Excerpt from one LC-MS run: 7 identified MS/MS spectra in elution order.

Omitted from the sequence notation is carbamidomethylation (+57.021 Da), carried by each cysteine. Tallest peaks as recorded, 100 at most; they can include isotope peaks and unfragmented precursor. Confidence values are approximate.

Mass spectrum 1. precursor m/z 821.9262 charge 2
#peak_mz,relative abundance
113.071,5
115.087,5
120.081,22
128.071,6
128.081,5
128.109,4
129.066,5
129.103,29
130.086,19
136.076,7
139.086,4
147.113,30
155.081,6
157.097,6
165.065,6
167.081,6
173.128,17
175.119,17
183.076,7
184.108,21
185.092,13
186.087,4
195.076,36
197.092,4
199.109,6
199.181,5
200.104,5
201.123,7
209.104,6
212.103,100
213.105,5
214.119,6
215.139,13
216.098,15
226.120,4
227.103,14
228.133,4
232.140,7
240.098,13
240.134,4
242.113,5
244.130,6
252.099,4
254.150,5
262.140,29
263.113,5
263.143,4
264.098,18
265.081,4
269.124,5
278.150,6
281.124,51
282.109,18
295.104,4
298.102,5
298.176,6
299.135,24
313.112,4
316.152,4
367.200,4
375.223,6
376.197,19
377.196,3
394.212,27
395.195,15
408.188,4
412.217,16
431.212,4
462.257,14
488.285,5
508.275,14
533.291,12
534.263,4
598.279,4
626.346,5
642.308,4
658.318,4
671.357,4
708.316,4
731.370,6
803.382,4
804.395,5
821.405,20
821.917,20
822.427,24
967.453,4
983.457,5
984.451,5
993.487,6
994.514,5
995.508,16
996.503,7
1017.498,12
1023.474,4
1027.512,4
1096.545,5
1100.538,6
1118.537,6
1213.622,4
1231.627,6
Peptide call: NPSLLTPEVHASLDK and a sodium ion in place of a proton (+21.982 Da), position not fixed by the fragments
Confidence: good, 90%
Identified fragments: 129.103 is y1-H2O, 130.086 is y1-NH3, 147.113 is y1, 157.097 is int PS-CO, 167.081 is int PS-H2O, 173.128 is int SL-CO, 184.108 is a2, 185.092 is int PS, 195.076 is b2-NH3, 199.109 is int TP, 201.123 is int SL, 209.104 is int HA, 212.103 is b2, 213.105 is b2 13C, 215.139 is int LT, 244.130 is y2-H2O, 262.140 is y2, 263.143 is y2 13C, 281.124 is b3-H2O, 282.109 is b3-NH3, 298.176 is int PSL, 299.135 is b3, 316.152 is int SLD, 375.223 is y3, 394.212 is b4-H2O, 395.195 is b4-NH3, 412.217 is b4, 462.257 is y4, 508.275 is b5-NH3, 533.291 is y5, 626.346 is b6, 1017.498 is y9, 1100.538 is y10-H2O, 1118.537 is y10, 1213.622 is y11-H2O, 1231.627 is y11

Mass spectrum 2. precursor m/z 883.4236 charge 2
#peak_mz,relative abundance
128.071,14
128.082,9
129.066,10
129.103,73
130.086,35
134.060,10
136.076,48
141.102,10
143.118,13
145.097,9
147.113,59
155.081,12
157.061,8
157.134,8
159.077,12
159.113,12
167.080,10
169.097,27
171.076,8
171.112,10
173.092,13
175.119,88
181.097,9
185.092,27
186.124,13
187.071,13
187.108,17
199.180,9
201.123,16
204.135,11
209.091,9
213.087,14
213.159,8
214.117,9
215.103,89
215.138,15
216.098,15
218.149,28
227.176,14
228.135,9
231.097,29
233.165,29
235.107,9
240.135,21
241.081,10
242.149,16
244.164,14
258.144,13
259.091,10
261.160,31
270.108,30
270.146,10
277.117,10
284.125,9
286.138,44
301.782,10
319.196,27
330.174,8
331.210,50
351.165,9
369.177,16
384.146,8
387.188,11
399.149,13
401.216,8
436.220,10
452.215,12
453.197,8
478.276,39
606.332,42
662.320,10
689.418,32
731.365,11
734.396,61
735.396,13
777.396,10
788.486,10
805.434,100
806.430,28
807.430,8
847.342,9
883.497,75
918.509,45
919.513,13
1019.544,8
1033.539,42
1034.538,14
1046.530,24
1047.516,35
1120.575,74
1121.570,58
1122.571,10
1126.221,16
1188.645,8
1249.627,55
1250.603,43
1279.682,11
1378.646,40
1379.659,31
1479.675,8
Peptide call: VDATEESDLAQQFGVR as its M+1 isotope
Confidence: firm, 99%
Mods: none | Calculated mass: 1763.8326 Da
Identified fragments: 145.097 is int AT-CO, 155.081 is int AT-H2O, 159.077 is int DA-CO, 173.092 is int AT, 175.119 is y1, 187.071 is int DA, 187.108 is a2, 213.087 is int TE-H2O, 215.103 is b2, 231.097 is int TE, 241.081 is int EE-H2O, 258.144 is a3, 259.091 is int EE, 286.138 is b3, 331.210 is y3, 369.177 is b4-H2O, 387.188 is b4, 478.276 is y4, 606.332 is y5, 731.365 is y13-H2O++, 734.396 is y6, 735.396 is y6 13C, 805.434 is y7, 806.430 is y7 13C, 807.430 is y7 13C2, 847.342 is b8, 918.509 is y8, 919.513 is y8 13C, 1033.539 is y9, 1034.538 is y9 13C, 1120.575 is y10, 1121.570 is y10 13C, 1122.571 is y10 13C2, 1249.627 is y11, 1378.646 is y12, 1379.659 is y12 13C

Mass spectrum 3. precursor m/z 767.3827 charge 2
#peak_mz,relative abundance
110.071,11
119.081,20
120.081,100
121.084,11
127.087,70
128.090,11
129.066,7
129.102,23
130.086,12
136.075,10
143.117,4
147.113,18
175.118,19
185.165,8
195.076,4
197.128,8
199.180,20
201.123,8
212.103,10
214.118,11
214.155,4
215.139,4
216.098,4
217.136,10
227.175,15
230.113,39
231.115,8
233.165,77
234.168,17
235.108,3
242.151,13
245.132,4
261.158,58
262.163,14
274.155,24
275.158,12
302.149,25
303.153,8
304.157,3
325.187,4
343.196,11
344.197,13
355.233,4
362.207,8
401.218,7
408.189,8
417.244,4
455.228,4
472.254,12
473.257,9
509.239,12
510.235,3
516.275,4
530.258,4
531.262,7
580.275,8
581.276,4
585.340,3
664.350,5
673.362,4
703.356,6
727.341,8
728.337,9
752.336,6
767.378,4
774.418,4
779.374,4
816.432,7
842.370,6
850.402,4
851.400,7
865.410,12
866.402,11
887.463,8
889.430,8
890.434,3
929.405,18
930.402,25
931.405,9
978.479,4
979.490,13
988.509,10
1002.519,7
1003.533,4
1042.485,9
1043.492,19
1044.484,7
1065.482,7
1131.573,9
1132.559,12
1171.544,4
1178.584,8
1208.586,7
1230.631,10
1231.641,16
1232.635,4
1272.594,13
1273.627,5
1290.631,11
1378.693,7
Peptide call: FLTQLSDFATM[Oxidation]NK as its M+2 isotope
Confidence: good, 95%
Mods: oxidation on M11 | Calculated mass: 1530.7388 Da
Identified fragments: 120.081 is imm F, 121.084 is imm F 13C, 129.102 is y1-H2O, 130.086 is y1-NH3, 147.113 is y1, 233.165 is a2, 234.168 is a2 13C, 261.158 is b2, 262.163 is b2 13C, 325.187 is int LTQ-H2O, 343.196 is int LTQ, 344.197 is b3-H2O, 362.207 is b3, 408.189 is y3, 472.254 is b4-H2O, 509.239 is y4, 516.275 is y5-CH4SO, 580.275 is y5, 581.276 is y5 13C, 585.340 is b5-H2O, 673.362 is b6-NH3, 727.341 is y6, 728.337 is y6 13C, 842.370 is y7, 929.405 is y8, 930.402 is y8 13C, 931.405 is y8 13C2, 1042.485 is y9, 1043.492 is y9 13C

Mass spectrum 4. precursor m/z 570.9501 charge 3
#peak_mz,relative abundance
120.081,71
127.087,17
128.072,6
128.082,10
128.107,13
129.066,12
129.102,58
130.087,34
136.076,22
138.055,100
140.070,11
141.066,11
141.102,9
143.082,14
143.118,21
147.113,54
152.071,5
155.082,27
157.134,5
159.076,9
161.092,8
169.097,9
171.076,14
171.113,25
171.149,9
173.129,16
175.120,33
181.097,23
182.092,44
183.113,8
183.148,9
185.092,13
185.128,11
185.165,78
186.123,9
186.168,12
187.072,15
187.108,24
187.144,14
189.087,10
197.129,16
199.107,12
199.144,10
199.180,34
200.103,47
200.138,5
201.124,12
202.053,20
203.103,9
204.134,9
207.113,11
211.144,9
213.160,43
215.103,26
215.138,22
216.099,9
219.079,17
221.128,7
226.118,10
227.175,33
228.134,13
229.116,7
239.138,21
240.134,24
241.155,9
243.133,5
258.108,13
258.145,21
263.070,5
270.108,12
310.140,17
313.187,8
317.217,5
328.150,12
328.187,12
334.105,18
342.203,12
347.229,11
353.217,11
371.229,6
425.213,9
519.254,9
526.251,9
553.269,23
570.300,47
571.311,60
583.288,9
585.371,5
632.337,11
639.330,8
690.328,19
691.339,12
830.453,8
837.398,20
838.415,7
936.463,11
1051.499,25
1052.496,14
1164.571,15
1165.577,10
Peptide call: AM[Oxidation]DVIIDVFHQYSR as its M+1 isotope
Confidence: firm, 99%
Mods: oxidation on M2 | Calculated mass: 1708.8243 Da
Identified fragments: 120.081 is imm F, 136.076 is imm Y, 155.082 is b2-CH4SO, 175.120 is y1, 219.079 is b2, 270.108 is b3-CH4SO, 334.105 is b3, 425.213 is y3, 526.251 is y8++, 553.269 is y4, 639.330 is y10++, 690.328 is y5, 837.398 is y6, 936.463 is y7, 1051.499 is y8, 1052.496 is y8 13C, 1164.571 is y9, 1165.577 is y9 13C

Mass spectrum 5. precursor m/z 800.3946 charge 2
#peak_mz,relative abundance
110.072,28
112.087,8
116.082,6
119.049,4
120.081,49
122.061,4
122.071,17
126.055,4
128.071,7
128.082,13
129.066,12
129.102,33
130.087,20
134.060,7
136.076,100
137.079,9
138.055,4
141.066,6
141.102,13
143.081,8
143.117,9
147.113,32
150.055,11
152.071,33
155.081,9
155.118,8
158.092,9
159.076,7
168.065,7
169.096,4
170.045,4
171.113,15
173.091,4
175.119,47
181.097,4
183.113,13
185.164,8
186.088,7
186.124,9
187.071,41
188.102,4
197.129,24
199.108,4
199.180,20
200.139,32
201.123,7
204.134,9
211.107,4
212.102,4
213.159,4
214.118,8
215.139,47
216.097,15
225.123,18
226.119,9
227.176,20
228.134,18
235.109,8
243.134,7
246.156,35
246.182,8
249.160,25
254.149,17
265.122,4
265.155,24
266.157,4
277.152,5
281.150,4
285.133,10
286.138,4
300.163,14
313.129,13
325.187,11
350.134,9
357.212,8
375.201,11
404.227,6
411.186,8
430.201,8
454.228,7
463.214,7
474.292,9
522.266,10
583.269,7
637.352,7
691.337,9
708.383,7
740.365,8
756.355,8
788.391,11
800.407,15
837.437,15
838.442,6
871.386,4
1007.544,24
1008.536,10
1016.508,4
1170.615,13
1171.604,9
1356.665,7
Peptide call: ELGEYGLEAYVEVK as its M+1 isotope
Confidence: good, 90%
Mods: none | Calculated mass: 1597.7876 Da
Identified fragments: 129.102 is y1-H2O, 130.087 is y1-NH3, 136.076 is imm Y, 137.079 is imm Y 13C, 147.113 is y1, 215.139 is a2, 225.123 is b2-H2O, 243.134 is b2, 246.182 is y2, 350.134 is int GEY, 357.212 is y3-H2O, 411.186 is b4-H2O, 474.292 is y4, 637.352 is y5, 708.383 is y6, 837.437 is y7, 838.442 is y7 13C, 1007.544 is y9, 1170.615 is y10, 1356.665 is y12

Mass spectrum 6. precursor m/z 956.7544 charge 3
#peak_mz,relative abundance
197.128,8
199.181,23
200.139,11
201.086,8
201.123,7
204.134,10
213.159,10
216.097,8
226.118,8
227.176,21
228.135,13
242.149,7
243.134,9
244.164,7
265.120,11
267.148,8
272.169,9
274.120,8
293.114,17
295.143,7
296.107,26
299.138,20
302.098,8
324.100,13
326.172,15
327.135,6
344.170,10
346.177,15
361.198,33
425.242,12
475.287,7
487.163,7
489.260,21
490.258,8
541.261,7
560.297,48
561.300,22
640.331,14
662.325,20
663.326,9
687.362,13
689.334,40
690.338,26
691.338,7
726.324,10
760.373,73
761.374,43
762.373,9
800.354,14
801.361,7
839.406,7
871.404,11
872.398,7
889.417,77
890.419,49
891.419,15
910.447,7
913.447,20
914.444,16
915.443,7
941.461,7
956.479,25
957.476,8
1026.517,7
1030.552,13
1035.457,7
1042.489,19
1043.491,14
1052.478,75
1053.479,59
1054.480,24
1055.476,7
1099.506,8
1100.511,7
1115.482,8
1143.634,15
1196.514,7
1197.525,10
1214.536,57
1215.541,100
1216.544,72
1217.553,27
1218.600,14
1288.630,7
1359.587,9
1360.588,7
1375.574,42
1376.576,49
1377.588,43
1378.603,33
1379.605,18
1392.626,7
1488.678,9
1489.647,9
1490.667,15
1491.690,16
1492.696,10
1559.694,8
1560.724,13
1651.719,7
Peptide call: VPDLSQCLEGDYLCYYEAEAQWR as its M+3 isotope
Confidence: firm, 99%
Mods: only the fixed ones | Calculated mass: 2864.2422 Da
Identified fragments: 197.128 is b2, 201.086 is int EA, 201.123 is int LS, 216.097 is int SQ, 243.134 is int LE, 265.120 is int YE-CO, 274.120 is int CL, 293.114 is int YE, 296.107 is int CY-CO, 299.138 is int YY-CO, 302.098 is int EGD, 324.100 is int CY, 326.172 is int PDL, 327.135 is int YY, 344.170 is y2-NH3, 361.198 is y2, 425.242 is b4, 487.163 is int CYY, 489.260 is y3, 490.258 is y3 13C, 541.261 is int PDLSQ, 560.297 is y4, 561.300 is y4 13C, 640.331 is b6, 689.334 is y5, 690.338 is y5 13C, 691.338 is y5 13C2, 760.373 is y6, 761.374 is y6 13C, 762.373 is y6 13C2, 800.354 is b7, 801.361 is b7 13C, 871.404 is y7-H2O, 889.417 is y7, 890.419 is y7 13C, 891.419 is y7 13C2, 913.447 is b8, 914.444 is b8 13C, 915.443 is b8 13C2, 1035.457 is y8-NH3, 1042.489 is b9, 1043.491 is b9 13C, 1052.478 is y8, 1053.479 is y8 13C, 1054.480 is y8 13C2, 1055.476 is y8 13C3, 1099.506 is b10, 1100.511 is b10 13C, 1196.514 is b11-H2O, 1197.525 is b11-H2O 13C, 1214.536 is b11, 1215.541 is y9, 1216.544 is y9 13C, 1217.553 is y9 13C2, 1359.587 is b12-H2O, 1360.588 is b12-H2O 13C, 1375.574 is y10, 1376.576 is y10 13C, 1377.588 is y10 13C2, 1378.603 is y10 13C3, 1651.719 is y12

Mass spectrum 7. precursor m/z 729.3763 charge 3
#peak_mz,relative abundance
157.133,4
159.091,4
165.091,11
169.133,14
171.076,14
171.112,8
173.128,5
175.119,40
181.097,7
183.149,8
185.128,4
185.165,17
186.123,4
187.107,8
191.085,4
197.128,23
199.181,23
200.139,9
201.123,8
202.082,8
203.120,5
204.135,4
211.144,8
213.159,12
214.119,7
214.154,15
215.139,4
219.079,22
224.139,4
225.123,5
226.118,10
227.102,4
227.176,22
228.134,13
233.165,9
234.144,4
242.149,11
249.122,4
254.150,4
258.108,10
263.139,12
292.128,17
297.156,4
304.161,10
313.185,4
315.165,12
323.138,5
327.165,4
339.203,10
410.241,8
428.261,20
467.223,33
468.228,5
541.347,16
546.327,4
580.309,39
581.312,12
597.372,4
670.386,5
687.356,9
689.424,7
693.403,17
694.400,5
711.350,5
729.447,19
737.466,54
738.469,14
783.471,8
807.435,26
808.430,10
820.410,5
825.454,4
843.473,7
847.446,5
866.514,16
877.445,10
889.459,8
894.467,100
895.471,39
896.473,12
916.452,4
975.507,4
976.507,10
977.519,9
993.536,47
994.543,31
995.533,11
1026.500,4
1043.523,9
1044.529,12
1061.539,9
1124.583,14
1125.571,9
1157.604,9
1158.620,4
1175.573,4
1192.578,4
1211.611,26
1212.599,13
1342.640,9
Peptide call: QIKPQTFMSMVSNLLYER as its M+1 isotope
Confidence: firm, 99%
Mods: none | Calculated mass: 2184.1071 Da
Identified fragments: 175.119 is y1, 187.107 is int VS, 191.085 is int MS-CO, 199.181 is int LL-CO, 200.139 is int NL-CO, 202.082 is int SN, 214.154 is a2, 219.079 is int MS, 224.139 is b2-H2O, 225.123 is b2-NH3, 226.118 is int PQ, 227.176 is int LL, 228.134 is int NL, 242.149 is b2, 249.122 is int TF, 297.156 is int SNL-H2O, 304.161 is y2, 315.165 is int SNL, 327.165 is int PQT, 467.223 is y3, 468.228 is y3 13C, 580.309 is y4, 581.312 is y4 13C, 693.403 is y5, 694.400 is y5 13C, 807.435 is y6, 825.454 is b7-H2O, 843.473 is b7, 877.445 is y7-NH3, 894.467 is y7, 895.471 is y7 13C, 896.473 is y7 13C2, 976.507 is y8-NH3, 977.519 is y8-NH3 13C, 993.536 is y8, 994.543 is y8 13C, 1043.523 is b9-H2O, 1044.529 is b9-NH3, 1061.539 is b9, 1124.583 is y9, 1175.573 is b10-NH3, 1192.578 is b10, 1211.611 is y10, 1342.640 is y11

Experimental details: This sample is of Taeniopygia guttata origin. Sample conditions: run type: fraction series; extract: RIPA buffer protein extract, SDS-PAGE in-gel tryptic digest. Protein cleavage by trypsin. The fragmentation method was HCD, and the measurements were made on Q Exactive.